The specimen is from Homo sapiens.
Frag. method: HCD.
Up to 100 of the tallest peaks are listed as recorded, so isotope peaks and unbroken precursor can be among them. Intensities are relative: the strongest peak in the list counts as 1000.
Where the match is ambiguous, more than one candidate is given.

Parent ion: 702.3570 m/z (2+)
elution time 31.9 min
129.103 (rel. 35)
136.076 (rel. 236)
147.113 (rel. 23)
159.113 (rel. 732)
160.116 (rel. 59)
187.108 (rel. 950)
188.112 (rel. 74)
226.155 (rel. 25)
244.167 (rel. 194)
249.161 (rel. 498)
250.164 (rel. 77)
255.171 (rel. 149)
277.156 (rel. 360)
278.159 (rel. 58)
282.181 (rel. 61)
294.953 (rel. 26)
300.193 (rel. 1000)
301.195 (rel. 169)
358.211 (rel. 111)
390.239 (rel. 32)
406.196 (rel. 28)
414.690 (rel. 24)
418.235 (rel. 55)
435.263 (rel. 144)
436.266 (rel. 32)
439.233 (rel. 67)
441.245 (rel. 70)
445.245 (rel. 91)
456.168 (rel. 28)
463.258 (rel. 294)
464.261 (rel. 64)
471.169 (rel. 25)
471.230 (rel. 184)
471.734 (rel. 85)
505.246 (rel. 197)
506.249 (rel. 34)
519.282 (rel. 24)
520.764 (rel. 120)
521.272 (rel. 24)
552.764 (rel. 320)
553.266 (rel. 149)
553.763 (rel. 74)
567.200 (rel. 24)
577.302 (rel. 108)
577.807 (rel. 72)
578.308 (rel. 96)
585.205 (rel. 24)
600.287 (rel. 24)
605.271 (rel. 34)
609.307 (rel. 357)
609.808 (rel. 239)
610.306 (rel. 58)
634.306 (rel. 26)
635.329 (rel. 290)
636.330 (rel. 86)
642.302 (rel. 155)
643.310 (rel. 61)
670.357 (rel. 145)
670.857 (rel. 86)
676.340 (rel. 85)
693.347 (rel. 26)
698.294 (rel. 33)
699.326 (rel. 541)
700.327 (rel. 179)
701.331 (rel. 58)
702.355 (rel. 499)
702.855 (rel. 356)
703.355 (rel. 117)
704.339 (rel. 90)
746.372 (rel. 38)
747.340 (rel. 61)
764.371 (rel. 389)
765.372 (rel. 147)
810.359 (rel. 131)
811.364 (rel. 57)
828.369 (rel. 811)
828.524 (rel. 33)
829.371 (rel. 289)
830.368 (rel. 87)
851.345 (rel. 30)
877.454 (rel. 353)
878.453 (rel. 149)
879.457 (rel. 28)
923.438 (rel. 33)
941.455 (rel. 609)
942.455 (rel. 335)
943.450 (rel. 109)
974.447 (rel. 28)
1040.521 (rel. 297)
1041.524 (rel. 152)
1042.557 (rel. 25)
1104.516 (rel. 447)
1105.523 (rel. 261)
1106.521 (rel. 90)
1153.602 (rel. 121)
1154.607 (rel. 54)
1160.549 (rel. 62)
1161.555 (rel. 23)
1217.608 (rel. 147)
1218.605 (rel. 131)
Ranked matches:
  SVLYIEGHM(ox)NPK (prob. 99%)
PTMs: oxidation on M9 | Elemental formula: C62H98N16O19S | Monoisotopic mass: 1402.6915 Da | Explained intensity: 94% | Bonds covered: 10 of 11 | Source protein: PWWP domain-containing DNA repair factor 3A (PWWP3A, Q2TAK8) | Taxon: Homo sapiens | Precursor neutral mass: 1402.699 Da | Order not fixed by the main ion series: S1-V2
Fragment ions: 147.113 is y1, 244.167 is y2, 358.211 is y3, 505.246 is y4, 642.302 is y5, 699.326 is y6, 828.369 is y7, 414.690 is y7²⁺, 941.455 is y8, 471.230 is y8²⁺, 1104.516 is y9, 552.764 is y9²⁺, 1217.608 is y10, 609.307 is y10²⁺, 187.108 is b2, 300.193 is b3, 463.258 is b4, 1160.549 is b10, 129.103 is y1-H2O, 226.155 is y2-H2O, 441.245 is y4-CH4SO, 578.308 is y5-CH4SO, 635.329 is y6-CH4SO, 764.371 is y7-CH4SO, 810.359 is y7-H2O, 877.454 is y8-CH4SO, 923.438 is y8-H2O, 439.233 is y8-CH4SO²⁺, 1040.521 is y9-CH4SO, 520.764 is y9-CH4SO²⁺, 1153.602 is y10-CH4SO, 577.302 is y10-CH4SO²⁺, 282.181 is b3-H2O, 445.245 is b4-H2O, 159.113 is a2, 435.263 is a4, 670.357 is precursor-CH4SO²⁺, 693.347 is precursor-H2O²⁺, 702.355 is precursor²⁺, 249.161 is internal-LY-CO, 277.156 is internal-LY, 390.239 is internal-LYI, 406.196 is internal-YIE, 456.168 is internal-GHM(ox)N, 471.169 is internal-EGHM(ox), 519.282 is internal-LYIE, 136.076 is immonium Y, 160.116 is a2 iso1, 188.112 is b2 iso1, 250.164 is internal-LY-CO iso1, 278.159 is internal-LY iso1, 301.195 is b3 iso1, 436.266 is a4 iso1, 464.261 is b4 iso1, 471.734 is y8²⁺ iso1, 506.249 is y4 iso1, 553.266 is y9²⁺ iso1, 553.763 is y9²⁺ iso2, 577.807 is y10-CH4SO²⁺ iso1, 609.808 is y10²⁺ iso1, 610.306 is y10²⁺ iso2, 636.330 is y6-CH4SO iso1, 643.310 is y5 iso1, 670.857 is precursor-CH4SO²⁺ iso1, 700.327 is y6 iso1, 701.331 is y6 iso2, 702.855 is precursor²⁺ iso1, 703.355 is precursor²⁺ iso2, 765.372 is y7-CH4SO iso1, 811.364 is y7-H2O iso1, 829.371 is y7 iso1, 830.368 is y7 iso2, 878.453 is y8-CH4SO iso1, 879.457 is y8-CH4SO iso2, 942.455 is y8 iso1, 1041.524 is y9-CH4SO iso1, 1105.523 is y9 iso1, 1106.521 is y9 iso2, 1154.607 is y10-CH4SO iso1, 1161.555 is b10 iso1, 1218.605 is y10 iso1